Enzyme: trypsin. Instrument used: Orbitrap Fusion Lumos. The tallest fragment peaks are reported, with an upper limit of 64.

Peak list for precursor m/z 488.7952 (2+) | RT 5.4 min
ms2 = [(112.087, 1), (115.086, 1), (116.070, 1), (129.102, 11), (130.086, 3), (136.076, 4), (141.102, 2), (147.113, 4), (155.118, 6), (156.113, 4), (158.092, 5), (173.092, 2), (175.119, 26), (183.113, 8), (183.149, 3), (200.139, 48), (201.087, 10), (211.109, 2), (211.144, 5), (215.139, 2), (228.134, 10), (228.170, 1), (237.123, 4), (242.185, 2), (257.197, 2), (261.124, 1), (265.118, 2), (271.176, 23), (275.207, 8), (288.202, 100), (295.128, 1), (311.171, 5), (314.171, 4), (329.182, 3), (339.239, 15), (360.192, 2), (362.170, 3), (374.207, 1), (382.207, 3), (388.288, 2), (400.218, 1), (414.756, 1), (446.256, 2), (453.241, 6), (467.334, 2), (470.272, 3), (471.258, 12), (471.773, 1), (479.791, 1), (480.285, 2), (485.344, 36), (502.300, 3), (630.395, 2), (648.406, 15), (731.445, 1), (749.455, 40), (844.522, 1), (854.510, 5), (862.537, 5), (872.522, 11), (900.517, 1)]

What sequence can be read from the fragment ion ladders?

With m/z 488.7952 and charge 2+, the precursor has a neutral mass of 975.576 Da.

y ladder, read from the C-terminal end, beginning with water plus a proton (19.018):
y1 147.113: +128.095 = K
y2 275.207: +128.094 = K
y3 388.288: +113.081 = L/I
y4 485.344: +97.056 = P
y5 648.406: +163.062 = Y
y6 749.455: +101.049 = T
y7 862.537: +113.082 = L/I
Gap from the last y ion to MH+: 114.05 = N

b ions in order from the N-terminus, measured from a proton (1.007):
b2 228.134: +227.127 = possibly A + R, or L/I + N, or Q + V (order not shown)
b3 329.182: +101.048 = T

The match is NLTYPLKK (calculated mass 975.575 Da). Note that the steps do not separate L from I.

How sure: 0.99
Peak annotations:
y1-H2O: 129.10
y1-NH3: 130.09
imm. Y: 136.08
y1: 147.11
a2: 200.14
b2-NH3: 211.11
b2: 228.13
y2-H2O: 257.20
y2: 275.21
b3-H2O: 311.17
b3: 329.18
internal PLK: 339.24
internal TYP: 362.17
internal YPL: 374.21
y3: 388.29
y4-H2O: 467.33
parent-H2O++: 479.79
parent-NH3++: 480.29
y4: 485.34
internal YPLK: 502.30
y5: 648.41
y6-H2O: 731.45
y6: 749.46
y7-H2O: 844.52
y7: 862.54